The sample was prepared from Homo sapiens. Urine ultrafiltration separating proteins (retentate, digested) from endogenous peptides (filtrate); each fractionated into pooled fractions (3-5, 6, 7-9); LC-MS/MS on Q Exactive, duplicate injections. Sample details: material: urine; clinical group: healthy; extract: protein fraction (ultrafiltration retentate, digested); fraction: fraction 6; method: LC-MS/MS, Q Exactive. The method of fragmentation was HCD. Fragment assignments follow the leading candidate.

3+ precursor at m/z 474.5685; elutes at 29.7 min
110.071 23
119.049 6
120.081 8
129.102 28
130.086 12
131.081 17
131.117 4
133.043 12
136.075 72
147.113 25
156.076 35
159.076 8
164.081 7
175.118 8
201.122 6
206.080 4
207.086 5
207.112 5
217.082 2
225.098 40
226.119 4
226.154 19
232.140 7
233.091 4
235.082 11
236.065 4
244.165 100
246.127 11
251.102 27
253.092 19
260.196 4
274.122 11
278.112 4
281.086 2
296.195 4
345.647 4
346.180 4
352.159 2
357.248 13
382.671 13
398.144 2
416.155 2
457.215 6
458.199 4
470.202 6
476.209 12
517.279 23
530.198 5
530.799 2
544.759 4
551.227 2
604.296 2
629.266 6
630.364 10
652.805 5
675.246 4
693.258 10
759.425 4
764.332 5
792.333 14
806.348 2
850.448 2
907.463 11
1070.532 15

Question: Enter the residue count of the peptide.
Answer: It contains 12 residues.

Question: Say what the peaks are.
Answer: 147.11 [y1+]; 244.17 [y2+]; 357.25 [y3+]; 517.28 [y4+]; 630.36 [y5+]; 850.45 [y7+]; 907.46 [y8+]; 1070.53 [y9+]; 604.30 [y10++]; 352.16 [b3+]; 629.27 [b6+]; 792.33 [b7+]; 129.10 [y1-H2O+]; 130.09 [y1-NH3+]; 226.15 [y2-H2O+]; 278.11 [b5-NH3++]; 764.33 [a7+]; 225.10 [N(deam)H-CO internal]; 246.13 [LC(cam)-CO internal]; 253.09 [N(deam)H internal]; 274.12 [LC(cam) internal]; 416.16 [N(deam)HY internal]; 110.07 [Imm-H]; 133.04 [Imm-C(cam)]; 136.08 [Imm-Y]

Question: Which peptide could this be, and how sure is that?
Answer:
1. VN(deam)HYGGYLC(cam)LPK, probability 99%

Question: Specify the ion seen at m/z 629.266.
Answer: The m/z 629.266 peak is b6+, meaning the first 6 residues (VNHYGG), charge 1+.

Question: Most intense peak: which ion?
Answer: It is y2+ at m/z 244.165: the last 2 residues (PK), charge 1+.